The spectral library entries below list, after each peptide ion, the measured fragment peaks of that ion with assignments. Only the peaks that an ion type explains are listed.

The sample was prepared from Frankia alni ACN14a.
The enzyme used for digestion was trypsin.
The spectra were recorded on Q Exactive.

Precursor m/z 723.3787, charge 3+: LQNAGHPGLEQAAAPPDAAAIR
{169.0976, 3} <internal AP>
{175.1194, 8} <y1>
{225.1235, 7} <b2-NH3>
{242.1497, 18} <b2>
{268.1660, 3} <internal PGL>
{338.1824, 3} <b3-H2O>
{356.1937, 4} <b3>
{357.2008, 12} <y7²⁺>
{380.1666, 4} <internal NAGH>
{397.2112, 3} <y8-NH3²⁺>
{405.7268, 65} <y8²⁺>
{501.3162, 21} <y5>
{525.2703, 4} <internal PGLEQ>
{564.7803, 5} <b11-NH3²⁺>
{573.2865, 7} <b11²⁺>
{596.3069, 3} <internal PGLEQA>
{600.2961, 5} <b12-NH3²⁺>
{608.8088, 7} <b12²⁺>
{616.3427, 8} <y6>
{621.3118, 9} <b6>
{644.3254, 3} <b13²⁺>
{713.3948, 36} <y7>
{793.4218, 5} <y8-NH3>
{810.4470, 100} <y8>
{881.4838, 23} <y9>
{888.4705, 3} <b9>
{952.5210, 17} <y10>
{963.9965, 6} <y20²⁺>
{1017.5034, 7} <b10>
{1023.5577, 8} <y11>
{1216.5925, 5} <b12>
{1287.6429, 8} <b13>
{1358.6824, 12} <b14>
{1547.8007, 5} <y16>
Confidence: 99%

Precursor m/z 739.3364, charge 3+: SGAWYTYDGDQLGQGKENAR
{159.0916, 100} <imm. W>
{175.1189, 17} <y1>
{216.0976, 20} <b3>
{230.1299, 6} <internal AW-CO>
{237.1230, 17} <internal YT-CO>
{246.1554, 6} <y2>
{258.1232, 9} <internal AW>
{265.1183, 10} <internal YT>
{301.1169, 5} <internal GDQ>
{360.1990, 11} <y3>
{374.1821, 16} <a4>
{402.1779, 18} <b4>
{489.2423, 17} <y4>
{537.2488, 5} <a5>
{541.7940, 5} <y10-H2O²⁺>
{542.2822, 11} <y10-NH3²⁺>
{550.7927, 9} <y10²⁺>
{565.2380, 8} <b5>
{636.8177, 37} <y12²⁺>
{674.3591, 28} <y6>
{694.3309, 32} <y13²⁺>
{767.3515, 7} <y14-NH3²⁺>
{775.8629, 38} <y14²⁺>
{802.4151, 9} <y7>
{817.3782, 8} <y15-H2O²⁺>
{817.8773, 9} <y15-NH3²⁺>
{826.3870, 56} <y15²⁺>
{842.4123, 7} <y8-NH3>
{859.4370, 69} <y8>
{898.9155, 10} <y16-H2O²⁺>
{899.4155, 13} <y16-H2O²⁺ 13C>
{907.9190, 40} <y16²⁺>
{972.5248, 23} <y9>
{1000.9568, 6} <y17²⁺>
{1100.5813, 15} <y10>
{1272.6327, 13} <y12>
{1387.6506, 11} <y13>
{1550.7295, 6} <y14>
Confidence: 99%

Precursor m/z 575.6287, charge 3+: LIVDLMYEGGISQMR
{136.0758, 81} <imm. Y>
{143.1181, 11} <internal GI-CO>
{158.0929, 3} <y1-NH3>
{171.1124, 3} <internal GI>
{175.1192, 19} <y1>
{199.1806, 44} <a2>
{201.1240, 5} <internal IS>
{215.1026, 4} <internal VD>
{216.0979, 6} <internal SQ>
{217.1363, 4} <internal LM-CO>
{227.1756, 22} <b2>
{229.1189, 7} <internal DL>
{245.1318, 5} <internal LM>
{265.1180, 9} <internal YE-CO>
{267.1161, 6} <internal MY-CO>
{289.1325, 7} <y2-NH3>
{293.1138, 15} <internal YE>
{295.1108, 4} <internal MY>
{306.1594, 12} <y2>
{317.6702, 3} <y5²⁺>
{328.1867, 24} <internal IVD>
{350.1337, 3} <internal YEG>
{360.1586, 11} <internal DLM>
{408.1939, 3} <internal LMY>
{417.1905, 3} <y3-NH3>
{434.2184, 13} <y3>
{441.2715, 19} <b4>
{503.2378, 3} <y4-H2O>
{504.2249, 5} <y4-NH3>
{521.2504, 100} <y4>
{554.3608, 11} <b5>
{634.3345, 11} <y5>
{685.3987, 9} <b6>
{691.3577, 22} <y6>
{748.3775, 92} <y7>
{859.4109, 10} <y8-H2O>
{877.4203, 32} <y8>
{1040.4838, 20} <y9>
{1171.5208, 5} <y10>
Confidence: 99%